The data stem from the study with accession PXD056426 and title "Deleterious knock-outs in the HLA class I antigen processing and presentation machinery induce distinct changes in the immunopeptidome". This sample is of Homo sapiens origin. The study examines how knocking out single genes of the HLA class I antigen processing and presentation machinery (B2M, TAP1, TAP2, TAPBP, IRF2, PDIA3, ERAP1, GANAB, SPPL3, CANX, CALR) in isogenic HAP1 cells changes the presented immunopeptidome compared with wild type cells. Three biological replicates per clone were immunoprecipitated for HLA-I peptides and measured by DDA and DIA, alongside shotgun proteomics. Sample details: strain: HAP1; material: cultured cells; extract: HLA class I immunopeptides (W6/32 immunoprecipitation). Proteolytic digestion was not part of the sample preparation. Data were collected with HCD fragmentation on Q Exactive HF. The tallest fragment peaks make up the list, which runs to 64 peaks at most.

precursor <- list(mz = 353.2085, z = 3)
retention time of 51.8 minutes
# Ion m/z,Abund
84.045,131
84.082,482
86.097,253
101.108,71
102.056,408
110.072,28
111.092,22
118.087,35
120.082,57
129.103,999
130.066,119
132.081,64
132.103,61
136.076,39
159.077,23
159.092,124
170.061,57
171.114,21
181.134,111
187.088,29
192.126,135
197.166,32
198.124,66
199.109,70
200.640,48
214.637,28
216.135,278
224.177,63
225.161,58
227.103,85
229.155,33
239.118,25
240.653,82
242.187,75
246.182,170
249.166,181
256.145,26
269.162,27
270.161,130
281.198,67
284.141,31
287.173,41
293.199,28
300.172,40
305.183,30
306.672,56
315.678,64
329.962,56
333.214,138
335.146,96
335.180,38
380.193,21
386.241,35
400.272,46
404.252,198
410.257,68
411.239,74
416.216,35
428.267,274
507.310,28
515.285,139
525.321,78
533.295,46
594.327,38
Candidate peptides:
1. KLWPEASKV (near certain, 99%)
Molecular formula: C50H80N12O13 | Calculated monoisotopic mass: 1056.5968 Da | Share of listed intensity explained: 50% | Bond coverage: 7 of 8 | From protein: Sacsin (SACS, Q9NZJ4) | Observed mass: 1056.604 Da
Fragment assignments:
* 84.05 = immonium E-H2O
* 84.08 = immonium K-NH3
* 86.10 = immonium L/I
* 101.11 = a1
* 102.06 = immonium E
* 118.09 = y1
* 159.09 = immonium W
* 214.64 = b3++
* 224.18 = b2-H2O
* 225.16 = b2-NH3
* 229.16 = y2-NH3
* 242.19 = b2
* 246.18 = y2
* 269.16 = int(ASK-H2O)
* 287.17 = int(ASK)
* 306.67 = y6-H2O++
* 315.68 = y6++
* 333.21 = y3
* 386.24 = y4-H2O
* 400.27 = a3
* 404.25 = y4
* 410.26 = b3-H2O
* 411.24 = b3-NH3
* 416.22 = int(EASK)
* 428.27 = b3
* 507.31 = b4-H2O
* 515.29 = y5-H2O
* 525.32 = b4
* 533.30 = y5